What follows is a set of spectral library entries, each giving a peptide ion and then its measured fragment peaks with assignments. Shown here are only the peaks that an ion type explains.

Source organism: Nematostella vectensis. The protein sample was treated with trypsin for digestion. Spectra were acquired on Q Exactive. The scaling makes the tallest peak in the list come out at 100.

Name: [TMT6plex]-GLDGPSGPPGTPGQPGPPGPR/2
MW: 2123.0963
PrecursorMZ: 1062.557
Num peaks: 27
155.081 4 int(GP)
175.119 7 y1
230.170 34 tag ion
283.139 3 int(PGQ)
287.191 13 b1
372.280 12 a2
400.275 15 b2
506.272 8 y5-NH3
515.301 100 b3
523.298 7 y5
572.323 15 b4
660.345 7 y7-NH3
677.371 20 y7
728.412 6 a6
756.407 10 b6
785.431 3 a7
795.414 4 b7-H2O
813.428 17 b7
910.483 3 b8
959.504 20 y10
1165.601 7 b11
1214.625 7 y13
1311.677 14 y14
1368.700 7 y15
1447.736 5 b14
1552.773 4 y17
1609.806 21 y18
Est. probability: 99%

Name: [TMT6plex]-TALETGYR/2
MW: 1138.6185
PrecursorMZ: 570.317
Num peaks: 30
102.055 6 imm E
112.087 16 imm R-NH3
136.075 72 imm Y
157.108 4 y1-H2O
158.092 24 y1-NH3
175.119 68 y1
193.097 12 int(GY-CO)
221.091 4 int(GY)
230.170 100 tag ion
303.222 9 a1
321.155 16 y2-NH3
331.217 19 b1
338.180 4 y2
374.259 7 a2
378.176 8 y3-NH3
395.202 4 y3
402.254 19 b2
479.223 6 y4-NH3
487.343 6 a3
496.251 39 y4
515.338 28 b3
561.311 23 p-H2O++
616.383 8 a4
625.291 5 y5
644.380 41 b4
738.373 7 y6
745.428 12 b5
784.436 5 b6-H2O
802.448 38 b6
809.414 18 y7
Est. probability: 99%

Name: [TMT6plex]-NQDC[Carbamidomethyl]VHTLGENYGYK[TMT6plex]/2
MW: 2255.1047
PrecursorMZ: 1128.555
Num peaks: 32
110.071 8 imm H
230.169 100 tag ion
344.212 18 b1
376.274 39 y1
444.275 5 a2
472.270 12 b2
539.336 14 y2
587.296 66 b3
596.358 28 y3
719.331 11 a4
747.326 36 b4
749.348 5 b11++
759.420 18 y4
818.401 23 a5
846.393 31 b5
873.463 24 y5
955.453 11 a6
983.452 30 b6
1002.497 7 y6
1059.527 40 y7
1066.490 8 b7-H2O
1084.501 15 b7
1172.609 28 y8
1179.574 9 b8-H2O
1197.585 12 b8
1254.607 5 b9
1273.657 30 y9
1383.645 10 b10
1410.716 23 y10
1497.684 8 b11
1509.777 5 y11
1669.811 14 y12
Est. probability: 99%

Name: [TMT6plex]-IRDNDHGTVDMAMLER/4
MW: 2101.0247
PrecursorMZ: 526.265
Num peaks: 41
104.053 42 imm M
110.071 25 imm H
112.087 4 imm R-NH3
158.092 7 y1-NH3
175.089 8 int(MA-CO)
175.118 52 y1
203.084 9 int(MA)
215.138 5 int(LE-CO)
217.136 8 int(ML-CO)
219.079 6 int(DM-CO)
230.169 10 tag ion
243.133 5 int(LE)
245.130 4 int(ML)
247.074 4 int(DM)
258.144 6 int(GTV)
287.134 12 y2-NH3
304.160 13 y2
318.111 4 int(DMA)
400.217 6 y3-NH3
417.244 36 y3
548.284 62 y4
614.379 4 b3
750.361 17 y6
826.420 4 b5-NH3
843.449 75 b5
865.387 17 y7
952.512 25 a6
964.446 3 y8
980.507 38 b6
1009.531 3 a7
1020.504 5 b7-NH3
1037.529 44 b7
1110.582 20 a8
1120.566 43 b8-H2O
1138.577 34 b8
1209.649 11 a9
1237.635 56 b9
1334.661 26 b10-H2O
1352.671 100 b10
1483.708 6 b11
1554.740 4 b12
Est. probability: 99%

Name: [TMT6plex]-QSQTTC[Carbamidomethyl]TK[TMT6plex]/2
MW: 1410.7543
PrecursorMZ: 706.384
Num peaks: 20
230.169 100 tag ion
330.232 24 a1
358.227 41 b1
376.274 23 y1
417.264 5 a2
445.259 15 b2
477.321 15 y2
545.323 7 a3
573.317 18 b3
637.351 16 y3
738.398 21 y4
775.411 9 b5
839.446 23 y5
907.448 4 a6
935.441 11 b6
950.479 4 y6-NH3
967.504 9 y6
1008.494 3 a7
1036.486 8 b7
1054.536 42 y7
Est. probability: 99%